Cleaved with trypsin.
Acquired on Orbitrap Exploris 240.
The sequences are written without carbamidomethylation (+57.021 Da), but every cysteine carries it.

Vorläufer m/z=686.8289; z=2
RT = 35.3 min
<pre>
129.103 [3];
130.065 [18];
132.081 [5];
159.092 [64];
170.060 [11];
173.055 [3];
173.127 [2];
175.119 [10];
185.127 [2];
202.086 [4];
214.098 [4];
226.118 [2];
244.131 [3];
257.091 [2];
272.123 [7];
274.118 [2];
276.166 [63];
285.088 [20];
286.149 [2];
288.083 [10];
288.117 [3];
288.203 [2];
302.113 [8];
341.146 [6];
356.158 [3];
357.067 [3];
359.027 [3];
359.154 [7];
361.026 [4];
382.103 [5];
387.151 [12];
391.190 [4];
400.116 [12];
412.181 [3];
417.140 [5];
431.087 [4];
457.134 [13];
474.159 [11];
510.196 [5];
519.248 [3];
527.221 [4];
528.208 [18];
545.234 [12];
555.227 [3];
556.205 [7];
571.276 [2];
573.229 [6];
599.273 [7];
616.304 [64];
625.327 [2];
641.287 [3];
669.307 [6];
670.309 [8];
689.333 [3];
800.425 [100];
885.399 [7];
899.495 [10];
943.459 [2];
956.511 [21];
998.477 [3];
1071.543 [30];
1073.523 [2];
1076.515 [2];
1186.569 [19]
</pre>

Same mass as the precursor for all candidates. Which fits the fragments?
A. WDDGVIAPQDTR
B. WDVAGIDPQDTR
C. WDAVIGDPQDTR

Option A, WDDGVIAPQDTR.

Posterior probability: 99%
Ions assigned:
ion	m/z
imm W	159.092
internal DG	173.055
y1	175.119
internal IA	185.127
internal PQ	226.118
internal DGV	272.123
a2	274.118
y2	276.166
internal DDG	288.083
b2	302.113
internal PQD	341.146
internal DDGV	387.151
y3	391.190
internal APQD	412.181
b3	417.140
b4	474.159
y4	519.248
a5	545.234
b5	573.229
y5-NH3	599.273
y5	616.304
y6-NH3	670.309
y7	800.425
y8	899.495
y9	956.511
y10	1071.543
y11	1186.569